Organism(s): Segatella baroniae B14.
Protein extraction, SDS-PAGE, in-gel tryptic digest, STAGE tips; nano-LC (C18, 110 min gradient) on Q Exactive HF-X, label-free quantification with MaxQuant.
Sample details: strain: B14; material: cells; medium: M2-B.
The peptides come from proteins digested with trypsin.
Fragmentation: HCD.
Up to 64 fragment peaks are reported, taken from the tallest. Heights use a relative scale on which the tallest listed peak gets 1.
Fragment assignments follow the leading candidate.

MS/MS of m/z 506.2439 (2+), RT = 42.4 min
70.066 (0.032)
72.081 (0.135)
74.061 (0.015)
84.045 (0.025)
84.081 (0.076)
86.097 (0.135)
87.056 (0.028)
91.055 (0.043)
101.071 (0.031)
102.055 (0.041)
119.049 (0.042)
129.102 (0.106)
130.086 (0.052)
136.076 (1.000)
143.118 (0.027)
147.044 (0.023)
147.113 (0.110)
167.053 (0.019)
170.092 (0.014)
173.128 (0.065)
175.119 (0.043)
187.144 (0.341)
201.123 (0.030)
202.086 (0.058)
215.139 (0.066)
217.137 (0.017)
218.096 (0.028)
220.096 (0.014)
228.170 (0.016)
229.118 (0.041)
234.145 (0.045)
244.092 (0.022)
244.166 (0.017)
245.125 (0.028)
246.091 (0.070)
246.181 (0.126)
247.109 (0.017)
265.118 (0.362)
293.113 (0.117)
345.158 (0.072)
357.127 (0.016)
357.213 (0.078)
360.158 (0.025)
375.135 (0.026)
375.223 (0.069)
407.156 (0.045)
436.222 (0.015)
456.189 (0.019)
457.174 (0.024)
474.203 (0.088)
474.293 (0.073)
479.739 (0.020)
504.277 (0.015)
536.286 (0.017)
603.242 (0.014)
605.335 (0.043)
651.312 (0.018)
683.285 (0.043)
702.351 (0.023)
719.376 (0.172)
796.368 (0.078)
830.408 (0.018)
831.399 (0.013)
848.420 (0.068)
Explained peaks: 136.076 = immonium Y, 265.118 = a2, 719.376 = y6, 72.081 = immonium V, 246.181 = y2, 293.113 = b2, 147.113 = y1, 129.102 = y1-H2O, 474.203 = internal ENMV, 357.213 = y3-H2O, 84.081 = immonium K-NH3, 474.293 = y4, 345.158 = internal NMV, 246.091 = internal NM, 375.223 = y3, 848.420 = y7, 130.086 = y1-NH3, 407.156 = b3, 605.335 = y5, 102.055 = immonium E, 229.118 = internal VE, 201.123 = internal VE-CO, 218.096 = internal NM-CO, 87.056 = immonium N, 375.135 = internal ENM, 360.158 = internal MVE, 84.045 = immonium E-H2O, 702.351 = y6-NH3, 244.092 = internal EN, 830.408 = y7-H2O, 228.170 = y2-H2O, 831.399 = y7-NH3
Peptide candidates: {"YENMVEVK": "99%"}
Molecular formula: C44H70N10O15S
Calculated mass: 1010.4743 Da
Share of listed intensity explained: 70%
Backbone bonds with an ion: 7 of 7
Protein match: Putative polysaccharide biosynthesis protein (PBR_2418, D8DUL9)
Location: 409-416
Protein's organism: Segatella baroniae
Precursor neutral mass: 1010.473 Da